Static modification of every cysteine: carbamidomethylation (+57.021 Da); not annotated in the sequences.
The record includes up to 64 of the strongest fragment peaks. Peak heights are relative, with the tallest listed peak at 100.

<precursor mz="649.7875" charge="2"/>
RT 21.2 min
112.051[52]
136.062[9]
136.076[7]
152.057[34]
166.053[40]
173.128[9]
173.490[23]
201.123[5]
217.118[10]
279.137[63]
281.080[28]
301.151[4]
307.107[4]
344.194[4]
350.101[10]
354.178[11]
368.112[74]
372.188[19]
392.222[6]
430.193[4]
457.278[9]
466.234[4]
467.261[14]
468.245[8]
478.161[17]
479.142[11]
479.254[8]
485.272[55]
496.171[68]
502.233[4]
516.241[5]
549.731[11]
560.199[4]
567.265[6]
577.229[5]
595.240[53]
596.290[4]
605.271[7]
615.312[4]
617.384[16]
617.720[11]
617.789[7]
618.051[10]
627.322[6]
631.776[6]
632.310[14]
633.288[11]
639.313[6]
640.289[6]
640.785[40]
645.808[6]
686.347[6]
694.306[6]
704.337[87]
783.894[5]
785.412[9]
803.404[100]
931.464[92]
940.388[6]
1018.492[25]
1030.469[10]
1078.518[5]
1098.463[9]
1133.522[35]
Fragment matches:
166.053 → y1
281.080 → y2
350.101 → y3-H2O
368.112 → y3
430.193 → int VQSD
466.234 → b8^2+
478.161 → y4-H2O
479.142 → y4-NH3
496.171 → y4
567.265 → b10^2+
577.229 → y5-H2O
595.240 → y5
605.271 → b5
617.789 → prec-CH4SO^2+
640.785 → prec-H2O^2+
694.306 → y6
704.337 → b6
803.404 → b7
931.464 → b8
1018.492 → b9
1133.522 → b10
Best hit: RFDDAVVQSDM[Oxidation]
Chance of being right: 99%
Could also be: none
PTMs: oxidation on M11
Molecular formula: C53H83N15O21S
Intensity explained: 58%
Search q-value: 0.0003
Species: Homo sapiens
Order not shown by the fragments: R1-A5

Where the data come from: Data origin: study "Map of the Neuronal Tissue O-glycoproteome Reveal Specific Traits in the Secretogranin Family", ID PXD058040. organism=Homo sapiens. Serum-free conditioned medium was reduced, alkylated and trypsin-digested. GAG-glycopeptides were enriched by SAX, desalted, and depolymerised with chondroitinase ABC and/or heparinase II/III. Samples were run by nanoLC C18 on an Orbitrap Fusion in positive mode with stepped-energy HCD (20–40%). Sample conditions: strain: SH-SY5Y; material: conditioned culture medium (secretome); genotype: wild type; medium: serum-free RPMI. The protein sample was treated with trypsin for digestion. Instrument: Orbitrap Fusion; fragmentation: HCD.